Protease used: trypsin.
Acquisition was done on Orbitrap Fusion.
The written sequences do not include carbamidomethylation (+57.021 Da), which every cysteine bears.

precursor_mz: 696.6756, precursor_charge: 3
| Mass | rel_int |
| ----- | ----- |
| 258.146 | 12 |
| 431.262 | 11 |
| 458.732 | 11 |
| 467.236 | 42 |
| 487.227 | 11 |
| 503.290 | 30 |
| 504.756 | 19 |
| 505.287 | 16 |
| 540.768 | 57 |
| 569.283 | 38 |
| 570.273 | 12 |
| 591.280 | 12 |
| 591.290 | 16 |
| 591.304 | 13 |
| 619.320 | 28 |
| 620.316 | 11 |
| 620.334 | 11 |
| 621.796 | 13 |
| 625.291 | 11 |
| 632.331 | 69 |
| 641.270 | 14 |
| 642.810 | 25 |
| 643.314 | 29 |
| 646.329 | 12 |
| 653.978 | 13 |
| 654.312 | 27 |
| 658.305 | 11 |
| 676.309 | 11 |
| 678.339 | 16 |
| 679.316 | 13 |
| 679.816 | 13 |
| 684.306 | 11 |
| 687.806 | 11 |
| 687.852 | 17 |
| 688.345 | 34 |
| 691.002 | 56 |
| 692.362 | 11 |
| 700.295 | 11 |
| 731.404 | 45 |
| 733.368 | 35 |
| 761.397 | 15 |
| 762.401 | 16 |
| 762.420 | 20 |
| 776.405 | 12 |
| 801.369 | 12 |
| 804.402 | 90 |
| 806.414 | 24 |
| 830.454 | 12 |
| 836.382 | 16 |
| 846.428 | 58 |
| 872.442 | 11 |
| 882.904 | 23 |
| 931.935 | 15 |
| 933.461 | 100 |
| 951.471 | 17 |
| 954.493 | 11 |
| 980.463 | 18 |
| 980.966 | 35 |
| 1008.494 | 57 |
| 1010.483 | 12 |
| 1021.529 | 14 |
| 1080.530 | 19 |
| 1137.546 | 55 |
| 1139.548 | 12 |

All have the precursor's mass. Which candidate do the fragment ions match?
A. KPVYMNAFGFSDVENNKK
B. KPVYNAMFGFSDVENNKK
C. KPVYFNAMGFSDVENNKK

A, KPVYMNAFGFSDVENNKK. Compare the matched b and y ions: 22 for A, 19 for B and 17 for C.

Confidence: 99%
Fragment assignments: 503.290 y_4, 632.331 y_5 +E, 731.404 y_6 +V, 846.428 y_7 +D, 933.461 y_8 +S, 467.236 y_8²⁺, 1080.530 y_9 +F, 540.768 y_9²⁺, 1137.546 y_10 +G, 569.283 y_10²⁺, 642.810 y_11²⁺ +F, 678.339 y_12²⁺ +A, 931.935 y_16²⁺, 980.463 y_17²⁺ +P, 653.978 y_17³⁺, 619.320 b_5, 733.368 b_6 +N, 804.402 b_7 +A, 951.471 b_8 +F, 1008.494 b_9 +G, 504.756 b_9²⁺, 621.796 b_11²⁺ +FS, 679.316 b_12²⁺ +D, 776.405 a_7, 691.002 p-NH3³⁺, 676.309 int PVYMNA, 643.314 y_11²⁺ isotope, 654.312 y_17³⁺ isotope, 679.816 b_12²⁺ isotope, 980.966 y_17²⁺ isotope